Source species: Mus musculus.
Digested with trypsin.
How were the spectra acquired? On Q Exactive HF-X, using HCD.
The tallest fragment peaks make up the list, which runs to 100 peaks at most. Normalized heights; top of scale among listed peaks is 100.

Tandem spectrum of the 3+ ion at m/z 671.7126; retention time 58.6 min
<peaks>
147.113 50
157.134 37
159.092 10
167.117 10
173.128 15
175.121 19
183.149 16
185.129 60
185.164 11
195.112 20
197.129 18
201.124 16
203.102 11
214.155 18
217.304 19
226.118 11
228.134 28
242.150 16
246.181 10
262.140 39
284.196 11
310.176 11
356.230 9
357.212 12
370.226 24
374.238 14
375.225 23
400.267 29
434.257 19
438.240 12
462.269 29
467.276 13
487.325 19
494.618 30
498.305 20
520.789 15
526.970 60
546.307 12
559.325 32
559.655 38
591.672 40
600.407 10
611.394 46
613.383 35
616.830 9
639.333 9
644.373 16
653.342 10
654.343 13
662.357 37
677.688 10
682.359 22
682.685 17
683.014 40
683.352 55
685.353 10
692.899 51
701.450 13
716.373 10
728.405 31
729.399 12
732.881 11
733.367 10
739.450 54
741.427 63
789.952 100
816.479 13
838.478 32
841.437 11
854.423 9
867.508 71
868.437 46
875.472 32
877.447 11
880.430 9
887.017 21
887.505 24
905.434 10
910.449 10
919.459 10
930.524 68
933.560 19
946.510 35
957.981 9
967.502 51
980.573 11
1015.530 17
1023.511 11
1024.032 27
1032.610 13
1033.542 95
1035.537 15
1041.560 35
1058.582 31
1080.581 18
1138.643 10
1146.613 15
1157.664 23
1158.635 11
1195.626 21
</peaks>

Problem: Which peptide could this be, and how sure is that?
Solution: VRELLQQISAFDNVPRK (prob. 0.99)

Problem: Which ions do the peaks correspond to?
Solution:
147.113 → y1
370.226 → b6^2+
400.267 → y3
434.257 → b7^2+
438.240 → y7^2+
467.276 → int(NVPR)
498.305 → b4
611.394 → b5
613.383 → y5
728.405 → y6
739.450 → b6
867.508 → b7
875.472 → y7
946.510 → y8
980.573 → b8
1015.530 → y9-18
1033.542 → y9
1138.643 → b10
1146.613 → y10

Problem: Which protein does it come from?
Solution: Cell growth-regulating nucleolar protein (Lyar, Q08288), residues 94 to 110.

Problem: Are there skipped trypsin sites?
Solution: Total missed: 2 (after R2 and R16).

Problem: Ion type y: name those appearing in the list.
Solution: y1, y3, y5, y6, y7, y8, y9 and y10.